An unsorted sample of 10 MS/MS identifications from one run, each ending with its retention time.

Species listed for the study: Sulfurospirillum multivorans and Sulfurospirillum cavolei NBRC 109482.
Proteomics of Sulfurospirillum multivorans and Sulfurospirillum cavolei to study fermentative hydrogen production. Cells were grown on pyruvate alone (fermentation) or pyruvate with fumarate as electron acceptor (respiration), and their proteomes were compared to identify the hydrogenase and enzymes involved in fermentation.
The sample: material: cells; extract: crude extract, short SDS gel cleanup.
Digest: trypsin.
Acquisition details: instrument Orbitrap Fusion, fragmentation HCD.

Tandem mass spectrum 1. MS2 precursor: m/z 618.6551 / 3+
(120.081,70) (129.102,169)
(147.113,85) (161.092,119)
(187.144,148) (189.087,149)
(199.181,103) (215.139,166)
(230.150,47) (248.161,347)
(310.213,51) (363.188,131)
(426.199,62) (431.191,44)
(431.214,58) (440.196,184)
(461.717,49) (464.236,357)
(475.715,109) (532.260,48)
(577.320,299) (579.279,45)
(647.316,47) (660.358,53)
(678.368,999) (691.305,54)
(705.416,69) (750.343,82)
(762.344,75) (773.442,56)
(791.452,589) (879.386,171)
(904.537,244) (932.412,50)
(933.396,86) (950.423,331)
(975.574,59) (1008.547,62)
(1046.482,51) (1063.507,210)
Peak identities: immonium F (120.081) | y1-H2O (129.102) | y1 (147.113) | a2 (161.092) | int IT-CO (187.144) | b2 (189.087) | int IT (215.139) | y2-H2O (230.150) | y2 (248.161) | y3 (363.188) | b8-H2O++ (431.191) | int TITD (431.214) | b8++ (440.196) | y4 (464.236) | b9++ (475.715) | b10++ (532.260) | y5 (577.320) | b5 (579.279) | y6-H2O (660.358) | y6 (678.368) | b7 (750.343) | y7-H2O (773.442) | y7 (791.452) | b8 (879.386) | y8 (904.537) | b9-H2O (932.412) | b9-NH3 (933.396) | b9 (950.423) | y9 (975.574) | b10-NH3 (1046.482) | b10 (1063.507)
Peptide: TSDKFGNEALITITDTK
Posterior probability: 99%
RT (min): 50.5

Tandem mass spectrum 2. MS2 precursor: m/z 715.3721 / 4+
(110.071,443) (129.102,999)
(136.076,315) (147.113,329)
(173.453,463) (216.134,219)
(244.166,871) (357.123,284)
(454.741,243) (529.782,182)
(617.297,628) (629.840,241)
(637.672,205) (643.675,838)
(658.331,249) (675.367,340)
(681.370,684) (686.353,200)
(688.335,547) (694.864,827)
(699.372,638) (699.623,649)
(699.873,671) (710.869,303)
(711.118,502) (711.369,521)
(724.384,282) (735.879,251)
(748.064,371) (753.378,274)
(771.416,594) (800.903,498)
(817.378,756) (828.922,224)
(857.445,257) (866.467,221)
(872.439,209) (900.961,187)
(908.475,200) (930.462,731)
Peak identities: immonium H (110.071) | y1-H2O (129.102) | y1 (147.113) | int SK (216.134) | y2 (244.166) | b7++ (454.741) | y9++ (529.782) | y5 (617.297) | y11++ (629.840) | b16+++ (643.675) | b5 (658.331) | b17+++ (681.370) | b11-NH3++ (686.353) | y6 (688.335) | b11++ (694.864) | p-CH4SO++++ (699.372) | p-CH4SO++++ 13C (699.623) | p-CH4SO++++ 13C2 (699.873) | p-H2O++++ (710.869) | p-NH3++++ (711.118) | p-NH3++++ 13C (711.369) | b18+++ (724.384) | y13++ (735.879) | b19+++ (748.064) | y7-CH4SO (753.378) | b6 (771.416) | b13++ (800.903) | y7 (817.378) | b14++ (857.445) | y8-CH4SO (866.467) | b22+++ (872.439) | b15++ (900.961) | b7 (908.475) | y8 (930.462)
Peptide: RVESWIHTNHKPDISKLEAPM[Oxidation]EPK
Posterior probability: 99%
RT (min): 50.5

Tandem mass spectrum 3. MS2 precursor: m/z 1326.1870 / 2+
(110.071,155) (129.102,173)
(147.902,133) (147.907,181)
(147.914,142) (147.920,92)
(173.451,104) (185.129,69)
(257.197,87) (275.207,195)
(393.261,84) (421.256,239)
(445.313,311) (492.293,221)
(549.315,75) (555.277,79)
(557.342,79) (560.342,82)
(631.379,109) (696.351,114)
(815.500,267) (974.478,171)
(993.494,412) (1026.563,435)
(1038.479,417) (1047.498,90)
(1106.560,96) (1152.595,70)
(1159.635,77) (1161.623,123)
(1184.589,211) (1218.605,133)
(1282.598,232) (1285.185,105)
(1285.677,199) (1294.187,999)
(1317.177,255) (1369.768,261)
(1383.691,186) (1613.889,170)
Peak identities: immonium H (110.071) | y1-H2O (129.102) | b2 (185.129) | y2-H2O (257.197) | y2 (275.207) | a4 (393.261) | b4 (421.256) | y4 (445.313) | b5 (492.293) | b6 (549.315) | int PLTQD (555.277) | y5 (560.342) | y6 (631.379) | b7 (696.351) | y8 (815.500) | b11-CH4SO (974.478) | b11 (1038.479) | y23-CH4SO++ (1152.595) | y11 (1159.635) | y23++ (1184.589) | b13-CH4SO (1218.605) | b13 (1282.598) | p-CH4SO++ (1294.187) | p-H2O++ (1317.177) | y13 (1369.768) | y15 (1613.889)
Peptide: AIVHAGM[Oxidation]GNGNPFPLTQDALADAVKK
Posterior probability: 99%
RT (min): 57.9

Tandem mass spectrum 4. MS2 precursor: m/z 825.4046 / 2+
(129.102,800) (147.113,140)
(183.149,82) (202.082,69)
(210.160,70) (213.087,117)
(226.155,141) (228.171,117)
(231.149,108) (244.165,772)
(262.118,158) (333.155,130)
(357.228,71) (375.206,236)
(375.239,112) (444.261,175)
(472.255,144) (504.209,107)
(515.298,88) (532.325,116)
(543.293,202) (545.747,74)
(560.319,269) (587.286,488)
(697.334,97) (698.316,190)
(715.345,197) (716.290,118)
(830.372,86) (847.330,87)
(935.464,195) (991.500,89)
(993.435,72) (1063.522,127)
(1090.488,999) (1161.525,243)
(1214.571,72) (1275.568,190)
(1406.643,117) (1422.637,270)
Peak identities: y1-H2O (129.102) | y1 (147.113) | b2-H2O (210.160) | int PD (213.087) | y2-H2O (226.155) | b2 (228.171) | y2 (244.165) | int FN (262.118) | int FNA (333.155) | b3-H2O (357.228) | y3 (375.206) | b3 (375.239) | b4-NH3 (472.255) | int PYDQ (504.209) | a5 (532.325) | b5-NH3 (543.293) | y9++ (545.747) | b5 (560.319) | y5 (587.286) | y6-H2O (697.334) | y6-NH3 (698.316) | y6 (715.345) | int PYDQPD (716.290) | y7 (830.372) | b8 (935.464) | y8 (993.435) | b9 (1063.522) | y9 (1090.488) | y10 (1161.525) | y11 (1275.568) | b12 (1406.643) | y12 (1422.637)
Peptide: KVFNAPYDQPDMPK
Posterior probability: 99%
RT (min): 40.4

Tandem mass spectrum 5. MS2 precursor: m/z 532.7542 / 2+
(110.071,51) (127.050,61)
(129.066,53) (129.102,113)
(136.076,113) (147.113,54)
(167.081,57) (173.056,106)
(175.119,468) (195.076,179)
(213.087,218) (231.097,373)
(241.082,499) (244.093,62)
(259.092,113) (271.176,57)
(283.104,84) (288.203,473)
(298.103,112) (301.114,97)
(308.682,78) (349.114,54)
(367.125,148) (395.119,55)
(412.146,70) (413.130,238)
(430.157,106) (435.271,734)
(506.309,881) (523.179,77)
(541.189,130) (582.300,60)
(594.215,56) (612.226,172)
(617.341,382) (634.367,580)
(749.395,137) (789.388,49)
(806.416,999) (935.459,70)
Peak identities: int GD (173.056) | y1 (175.119) | a2 (231.097) | b2-H2O (241.082) | int DQ (244.093) | b2 (259.092) | y2-NH3 (271.176) | y2 (288.203) | b3-H2O (298.103) | int GDQ (301.114) | b4-H2O (413.130) | int EGDQ (430.157) | y3 (435.271) | y4 (506.309) | b5-H2O (541.189) | b6-H2O (612.226) | y5-NH3 (617.341) | y5 (634.367) | y6 (749.395) | y7-NH3 (789.388) | y7 (806.416) | y8 (935.459)
Peptide: EEGDQAFLR
Posterior probability: 99%
RT (min): 33.0

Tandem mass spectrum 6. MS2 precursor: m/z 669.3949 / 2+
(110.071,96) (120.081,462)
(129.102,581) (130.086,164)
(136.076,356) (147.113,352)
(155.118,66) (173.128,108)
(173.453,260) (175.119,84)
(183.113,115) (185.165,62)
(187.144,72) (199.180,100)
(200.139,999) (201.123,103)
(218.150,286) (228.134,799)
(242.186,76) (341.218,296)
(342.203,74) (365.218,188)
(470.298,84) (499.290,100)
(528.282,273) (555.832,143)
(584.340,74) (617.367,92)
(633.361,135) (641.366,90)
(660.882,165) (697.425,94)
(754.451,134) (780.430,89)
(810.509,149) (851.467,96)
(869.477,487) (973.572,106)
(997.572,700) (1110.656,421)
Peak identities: immonium F (120.081) | y1-H2O (129.102) | y1-NH3 (130.086) | immonium Y (136.076) | y1 (147.113) | a2 (200.139) | y2-NH3 (201.123) | y2 (218.150) | b2 (228.134) | int IK (242.186) | b3 (341.218) | int DLI (342.203) | y3 (365.218) | int LIKD (470.298) | y8++ (499.290) | y4 (528.282) | y9++ (555.832) | b5 (584.340) | y5 (641.366) | p-NH3++ (660.882) | b6 (697.425) | y6 (754.451) | b7 (810.509) | y7-H2O (851.467) | y7 (869.477) | b8 (973.572) | y8 (997.572) | y9 (1110.656)
Peptide: NLIKDLIYFAK
Posterior probability: 99%
RT (min): 76.9

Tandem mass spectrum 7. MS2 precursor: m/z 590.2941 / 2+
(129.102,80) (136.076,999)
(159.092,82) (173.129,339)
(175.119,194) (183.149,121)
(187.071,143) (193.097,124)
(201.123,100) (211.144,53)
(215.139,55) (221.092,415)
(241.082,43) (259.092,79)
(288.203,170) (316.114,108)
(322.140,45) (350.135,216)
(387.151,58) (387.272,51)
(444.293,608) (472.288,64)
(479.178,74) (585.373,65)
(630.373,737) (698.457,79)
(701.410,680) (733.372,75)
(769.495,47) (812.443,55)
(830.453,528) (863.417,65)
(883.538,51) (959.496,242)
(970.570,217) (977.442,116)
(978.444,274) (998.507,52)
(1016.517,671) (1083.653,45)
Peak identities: immonium Y (136.076) | immonium W (159.092) | y1 (175.119) | int GE (187.071) | a2 (193.097) | b2 (221.092) | int EE-H2O (241.082) | int EE (259.092) | y2 (288.203) | int GEE (316.114) | a3 (322.140) | b3 (350.135) | int GEEA (387.151) | y3 (387.272) | y4 (444.293) | b4 (479.178) | y5 (630.373) | y6 (701.410) | y7-H2O (812.443) | y7 (830.453) | y8 (959.496) | y9-H2O (998.507) | y9 (1016.517)
Peptide: YGEEAWGVLR
Posterior probability: 99%
RT (min): 53.2

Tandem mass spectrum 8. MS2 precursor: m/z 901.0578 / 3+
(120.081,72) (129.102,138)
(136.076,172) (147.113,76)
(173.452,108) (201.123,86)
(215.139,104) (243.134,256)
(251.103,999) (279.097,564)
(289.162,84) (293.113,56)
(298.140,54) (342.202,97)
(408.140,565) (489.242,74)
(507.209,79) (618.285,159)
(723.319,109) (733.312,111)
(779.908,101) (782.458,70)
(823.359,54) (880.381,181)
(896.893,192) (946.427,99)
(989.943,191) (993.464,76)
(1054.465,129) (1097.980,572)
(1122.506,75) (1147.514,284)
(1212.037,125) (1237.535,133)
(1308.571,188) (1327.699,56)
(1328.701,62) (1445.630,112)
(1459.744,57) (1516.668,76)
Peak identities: immonium F (120.081) | immonium Y (136.076) | int EI-CO (215.139) | int EI (243.134) | a2 (251.103) | b2 (279.097) | y2 (289.162) | int YE (293.113) | b3 (408.140) | y4 (489.242) | b4 (507.209) | y5 (618.285) | y12++ (723.319) | y6 (733.312) | y14++ (823.359) | y7 (880.381) | y15++ (896.893) | y16++ (946.427) | y17++ (989.943) | y8 (993.464) | y18++ (1054.465) | y19++ (1097.980) | y9 (1122.506) | y20++ (1147.514) | y21++ (1212.037) | y10 (1237.535) | y11 (1308.571) | y12 (1445.630) | y13 (1516.668)
Peptide: DYEVSESVFEAHADEIFDEAENR
Posterior probability: 99%
RT (min): 75.0

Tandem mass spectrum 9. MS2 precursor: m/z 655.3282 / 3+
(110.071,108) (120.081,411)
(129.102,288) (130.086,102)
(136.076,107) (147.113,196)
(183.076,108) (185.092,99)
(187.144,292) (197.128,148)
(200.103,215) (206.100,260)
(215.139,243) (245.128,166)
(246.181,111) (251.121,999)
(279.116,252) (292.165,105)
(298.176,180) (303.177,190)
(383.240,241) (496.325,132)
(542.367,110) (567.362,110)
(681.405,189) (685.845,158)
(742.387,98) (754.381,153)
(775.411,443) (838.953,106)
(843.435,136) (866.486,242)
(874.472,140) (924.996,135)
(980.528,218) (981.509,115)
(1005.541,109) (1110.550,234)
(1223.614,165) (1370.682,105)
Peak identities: immonium H (110.071) | immonium F (120.081) | y1-H2O (129.102) | y1-NH3 (130.086) | y1 (147.113) | int TL-CO (187.144) | int TL-H2O (197.128) | int TL (215.139) | y2 (246.181) | a2 (251.121) | b2 (279.116) | y3 (383.240) | y4 (496.325) | y5 (567.362) | y6 (681.405) | y12++ (685.845) | y13++ (742.387) | y15++ (843.435) | y8 (866.486) | y9 (980.528) | y11 (1223.614) | y12 (1370.682)
Peptide: MFTTLFDQNGQNALHVK
Posterior probability: 99%
RT (min): 58.6

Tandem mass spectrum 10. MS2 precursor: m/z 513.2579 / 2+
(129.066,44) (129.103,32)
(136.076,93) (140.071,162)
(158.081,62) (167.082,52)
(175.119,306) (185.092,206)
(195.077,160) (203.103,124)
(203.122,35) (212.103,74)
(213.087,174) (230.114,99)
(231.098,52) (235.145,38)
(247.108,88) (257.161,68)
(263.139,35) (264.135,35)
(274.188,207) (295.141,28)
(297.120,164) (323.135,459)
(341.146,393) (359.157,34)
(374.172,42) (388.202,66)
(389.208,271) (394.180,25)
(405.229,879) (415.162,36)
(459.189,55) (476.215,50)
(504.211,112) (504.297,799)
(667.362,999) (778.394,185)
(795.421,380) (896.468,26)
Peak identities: immonium Y (136.076) | y1 (175.119) | a2 (203.103) | int TQ-H2O (212.103) | b2-H2O (213.087) | int TQ (230.114) | b2 (231.098) | int YV-CO (235.145) | y2-NH3 (257.161) | int YV (263.139) | y2 (274.188) | b3-H2O (341.146) | b3 (359.157) | y3-NH3 (388.202) | int YVM (394.180) | y3 (405.229) | b4-H2O (504.211) | y4 (504.297) | y5 (667.362) | y6-NH3 (778.394) | y6 (795.421) | y7 (896.468)
Peptide: ETQYVMVR
Posterior probability: 99%
RT (min): 30.2